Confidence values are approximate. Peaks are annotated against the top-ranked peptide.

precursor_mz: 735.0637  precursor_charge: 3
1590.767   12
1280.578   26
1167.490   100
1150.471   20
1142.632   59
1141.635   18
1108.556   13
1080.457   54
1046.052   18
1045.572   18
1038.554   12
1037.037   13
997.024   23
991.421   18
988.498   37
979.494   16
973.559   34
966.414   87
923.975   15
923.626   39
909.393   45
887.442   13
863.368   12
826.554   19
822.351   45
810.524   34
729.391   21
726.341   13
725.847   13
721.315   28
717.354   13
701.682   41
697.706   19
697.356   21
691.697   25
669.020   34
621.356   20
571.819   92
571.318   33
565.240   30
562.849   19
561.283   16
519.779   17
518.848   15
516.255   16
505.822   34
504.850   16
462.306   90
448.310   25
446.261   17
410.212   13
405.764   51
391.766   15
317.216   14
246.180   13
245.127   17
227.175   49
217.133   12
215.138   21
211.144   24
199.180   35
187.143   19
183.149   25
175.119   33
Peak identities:
y2+ 246.180
y3+ 317.216
y4+ 446.261
y5+ 561.283
y6+ 721.315
y8+ 909.393
y9+ 966.414
y10+ 1080.457
y11+ 1167.490
y12+ 1280.578
y18++ 997.024
b2+ 211.144
b7+ 810.524
b7++ 405.764
b8++ 462.306
b9++ 518.848
b18++ 979.494
y11-NH3+ 1150.471
y18-NH3++ 988.498
y19-NH3++ 1037.037
a2+ 183.149
parent-NH3+++ 729.391
int IL-CO 199.180
int PF-CO 217.133
int IL 227.175
int PF 245.127
Call: IPFKKPVILSNGSTC(+57.02)DEAVK (confidence 0.99)
Modified residues: carbamidomethylation on C15
Molecular formula: C98H163N25O30S
Theoretical neutral mass: 2202.1718 Da
Explained intensity: 49%
Bond coverage: 12 of 19
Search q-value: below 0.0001
Protein's organism: Nasonia vitripennis
Measured neutral mass: 2202.169 Da
Stretches of unproven order: I1-P2, F3-V7, S13-T14, V19-K20

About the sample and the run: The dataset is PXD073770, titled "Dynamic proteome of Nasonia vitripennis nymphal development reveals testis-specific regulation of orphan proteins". Organism of origin: Nasonia vitripennis. Peptides were generated by digestion with trypsin. Recorded on Q Exactive HF.